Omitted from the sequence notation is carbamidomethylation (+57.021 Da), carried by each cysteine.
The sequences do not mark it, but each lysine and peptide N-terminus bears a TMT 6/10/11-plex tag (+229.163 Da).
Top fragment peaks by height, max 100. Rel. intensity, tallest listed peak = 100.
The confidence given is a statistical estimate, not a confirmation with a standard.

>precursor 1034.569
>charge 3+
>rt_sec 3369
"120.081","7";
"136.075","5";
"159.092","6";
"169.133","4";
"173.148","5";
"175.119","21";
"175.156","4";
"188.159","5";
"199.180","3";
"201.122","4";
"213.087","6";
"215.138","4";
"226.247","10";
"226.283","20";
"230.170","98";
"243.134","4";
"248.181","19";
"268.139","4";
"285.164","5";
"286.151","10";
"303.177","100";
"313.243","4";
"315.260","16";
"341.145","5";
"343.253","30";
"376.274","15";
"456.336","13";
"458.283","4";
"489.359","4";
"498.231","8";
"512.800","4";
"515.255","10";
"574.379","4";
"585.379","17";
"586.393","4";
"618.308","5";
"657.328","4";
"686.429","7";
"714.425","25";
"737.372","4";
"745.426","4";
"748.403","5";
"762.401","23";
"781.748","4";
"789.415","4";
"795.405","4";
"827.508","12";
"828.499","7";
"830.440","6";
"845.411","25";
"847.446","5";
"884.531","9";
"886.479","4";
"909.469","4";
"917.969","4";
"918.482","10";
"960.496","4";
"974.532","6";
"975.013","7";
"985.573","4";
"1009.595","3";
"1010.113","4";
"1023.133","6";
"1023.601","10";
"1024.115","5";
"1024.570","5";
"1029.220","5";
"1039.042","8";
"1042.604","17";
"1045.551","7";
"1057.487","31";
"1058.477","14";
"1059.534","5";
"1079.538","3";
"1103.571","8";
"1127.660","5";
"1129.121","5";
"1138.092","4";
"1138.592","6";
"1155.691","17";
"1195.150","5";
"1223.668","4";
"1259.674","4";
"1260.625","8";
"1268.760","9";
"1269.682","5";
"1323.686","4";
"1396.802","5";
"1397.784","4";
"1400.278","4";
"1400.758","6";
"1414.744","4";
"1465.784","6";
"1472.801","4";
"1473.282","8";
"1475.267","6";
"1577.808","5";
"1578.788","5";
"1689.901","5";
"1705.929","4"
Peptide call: LLEELGTGLIQQYKPDSTAAPDQR (very high)
Mods: only the fixed ones | Calculated monoisotopic mass: 3100.6810 Da | Bond coverage: 19 of 23 | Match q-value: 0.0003 | Species: Homo sapiens | Observed mass: 3100.685 Da
Annotation: 175.119 y1; 303.177 y2; 515.255 y4; 657.328 y6; 845.411 y8; 1057.487 y10; 1414.744 y11; 1577.808 y12; 789.415 y12^2+; 1138.092 y19^2+; 1323.686 y22^2+; 343.253 b1; 456.336 b2; 585.379 b3; 714.425 b4; 827.508 b5; 884.531 b6; 985.573 b7; 1042.604 b8; 1155.691 b9; 1268.760 b10; 1396.802 b11; 1400.278 b22^2+; 285.164 y2-H2O; 286.151 y2-NH3; 498.231 y4-NH3; 1024.570 b8-H2O; 315.260 a1; 686.429 a4; 213.087 PD internal; 215.138 LE-CO internal; 243.134 LE internal; 341.145 PDQ internal; 136.075 Imm-Y; 230.170 whole tag; 1138.592 y19^2+ isotope

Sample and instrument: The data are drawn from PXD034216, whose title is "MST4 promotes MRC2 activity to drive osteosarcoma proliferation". Sample from Homo sapiens. Sample details: strain: SaOS-2; material: osteosarcoma cells; tmt mix: MST4 overexpression and empty vector control, three replicates each. Proteolytic enzyme: trypsin. Run on Orbitrap Fusion, fragmented with HCD.